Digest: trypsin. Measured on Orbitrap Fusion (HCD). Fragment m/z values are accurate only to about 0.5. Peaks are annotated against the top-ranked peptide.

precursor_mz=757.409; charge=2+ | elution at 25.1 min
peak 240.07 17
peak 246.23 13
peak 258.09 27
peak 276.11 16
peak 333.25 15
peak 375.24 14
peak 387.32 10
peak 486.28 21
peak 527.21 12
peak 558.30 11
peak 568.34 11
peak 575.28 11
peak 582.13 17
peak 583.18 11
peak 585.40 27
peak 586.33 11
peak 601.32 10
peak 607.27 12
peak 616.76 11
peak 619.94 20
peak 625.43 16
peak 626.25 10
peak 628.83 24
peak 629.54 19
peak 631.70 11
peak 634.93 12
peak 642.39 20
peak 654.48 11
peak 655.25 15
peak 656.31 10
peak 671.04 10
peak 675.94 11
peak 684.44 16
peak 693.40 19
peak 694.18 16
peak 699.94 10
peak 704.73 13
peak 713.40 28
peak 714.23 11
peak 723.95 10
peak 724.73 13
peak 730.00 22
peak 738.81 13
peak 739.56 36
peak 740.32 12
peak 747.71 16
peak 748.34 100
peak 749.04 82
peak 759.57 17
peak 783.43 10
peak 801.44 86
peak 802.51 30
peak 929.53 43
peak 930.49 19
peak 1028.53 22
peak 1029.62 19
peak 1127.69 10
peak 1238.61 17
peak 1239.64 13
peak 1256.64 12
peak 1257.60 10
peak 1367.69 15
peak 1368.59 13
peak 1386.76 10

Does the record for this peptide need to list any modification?
No.

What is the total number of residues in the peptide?
The peptide is 13 residues long.

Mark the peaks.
[(240.07, "b2-H2O"), (258.09, "b2"), (276.11, "y2"), (375.24, "y3"), (387.32, "b3"), (486.28, "b4"), (558.30, "y5-NH3"), (568.34, "b5-NH3"), (575.28, "y5"), (585.40, "b5"), (586.33, "b5 isotope"), (619.94, "b11(2+) or y11-H2O(2+)"), (628.83, "y11(2+)"), (684.44, "b12(2+) or y12-H2O(2+)"), (693.40, "y12(2+)"), (713.40, "b6"), (714.23, "b6 isotope"), (748.34, "p-H2O(2+)"), (783.43, "y7-H2O"), (801.44, "y7"), (802.51, "y7 isotope"), (929.53, "y8"), (930.49, "y8 isotope"), (1028.53, "y9"), (1127.69, "y10"), (1238.61, "b11"), (1256.64, "y11"), (1257.60, "y11 isotope"), (1367.69, "b12"), (1368.59, "b12 isotope")]

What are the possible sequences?
* KEEVVKPEAEVEK (confidence 99%)

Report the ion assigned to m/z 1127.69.
The annotation at m/z 1127.69 is y10, which stands for the last 10 residues (VVKPEAEVEK), charge 1+.